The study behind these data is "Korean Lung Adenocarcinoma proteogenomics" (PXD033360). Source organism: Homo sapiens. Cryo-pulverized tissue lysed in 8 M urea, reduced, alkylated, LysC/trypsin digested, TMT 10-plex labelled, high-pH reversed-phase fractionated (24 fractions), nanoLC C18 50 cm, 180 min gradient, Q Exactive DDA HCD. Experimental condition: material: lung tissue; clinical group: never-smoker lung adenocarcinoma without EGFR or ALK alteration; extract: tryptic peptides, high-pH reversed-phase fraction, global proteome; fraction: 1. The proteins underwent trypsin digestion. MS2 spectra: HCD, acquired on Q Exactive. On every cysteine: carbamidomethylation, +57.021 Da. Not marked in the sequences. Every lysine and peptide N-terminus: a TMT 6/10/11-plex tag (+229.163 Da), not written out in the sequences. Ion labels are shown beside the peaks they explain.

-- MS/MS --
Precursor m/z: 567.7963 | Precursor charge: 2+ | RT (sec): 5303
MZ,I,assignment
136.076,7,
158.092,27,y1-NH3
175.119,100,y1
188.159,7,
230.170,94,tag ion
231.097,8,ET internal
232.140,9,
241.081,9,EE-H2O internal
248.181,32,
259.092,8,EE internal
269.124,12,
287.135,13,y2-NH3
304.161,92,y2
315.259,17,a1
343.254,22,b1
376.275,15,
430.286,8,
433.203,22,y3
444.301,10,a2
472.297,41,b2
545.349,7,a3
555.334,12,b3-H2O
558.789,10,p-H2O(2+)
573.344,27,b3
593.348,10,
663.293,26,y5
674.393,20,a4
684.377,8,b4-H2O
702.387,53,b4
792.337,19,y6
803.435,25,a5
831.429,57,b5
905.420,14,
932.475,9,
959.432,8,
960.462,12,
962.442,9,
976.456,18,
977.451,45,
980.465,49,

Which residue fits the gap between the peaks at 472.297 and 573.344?
For a gap of 101.047, the match is threonine (T), with residue mass 101.048.

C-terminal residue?
The residue is arginine (R).

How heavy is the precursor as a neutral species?
A neutral mass of 1133.578 Da follows from (m/z − 1.00728) × 2.

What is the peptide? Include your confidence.
LETEEER (0.99)

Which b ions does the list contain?
b1, b2, b3, b4 and b5.